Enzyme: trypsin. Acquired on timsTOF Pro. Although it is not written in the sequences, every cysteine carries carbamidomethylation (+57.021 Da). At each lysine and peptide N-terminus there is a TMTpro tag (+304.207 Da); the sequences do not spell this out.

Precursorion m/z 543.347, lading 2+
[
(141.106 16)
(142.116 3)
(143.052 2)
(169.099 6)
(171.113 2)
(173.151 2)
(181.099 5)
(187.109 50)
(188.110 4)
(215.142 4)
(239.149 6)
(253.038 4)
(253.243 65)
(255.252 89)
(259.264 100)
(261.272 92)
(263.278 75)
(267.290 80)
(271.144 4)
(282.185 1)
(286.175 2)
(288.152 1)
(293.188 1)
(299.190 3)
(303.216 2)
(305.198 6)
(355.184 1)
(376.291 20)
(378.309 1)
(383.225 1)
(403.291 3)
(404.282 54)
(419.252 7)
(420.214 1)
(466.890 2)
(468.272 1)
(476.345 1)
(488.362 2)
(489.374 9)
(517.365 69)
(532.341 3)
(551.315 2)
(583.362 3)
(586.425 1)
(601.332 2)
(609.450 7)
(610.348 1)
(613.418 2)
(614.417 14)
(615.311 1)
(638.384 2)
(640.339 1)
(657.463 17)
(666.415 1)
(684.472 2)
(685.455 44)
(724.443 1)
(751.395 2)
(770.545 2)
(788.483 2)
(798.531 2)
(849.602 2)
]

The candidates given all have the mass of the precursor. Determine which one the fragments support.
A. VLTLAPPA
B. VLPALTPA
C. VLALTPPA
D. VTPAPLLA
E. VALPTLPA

Choose B, VLPALTPA.

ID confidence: 98%
Peaks accounted for: 187.109 (y2); 188.110 (y2 M+1); 286.175 (ALT internal); 288.152 (y3); 376.291 (a1); 383.225 (y4-H2O); 404.282 (b1); 489.374 (a2); 517.365 (b2); 551.315 (y6-H2O); 586.425 (a3); 614.417 (b3); 657.463 (a4); 685.455 (b4); 770.545 (a5); 798.531 (b5)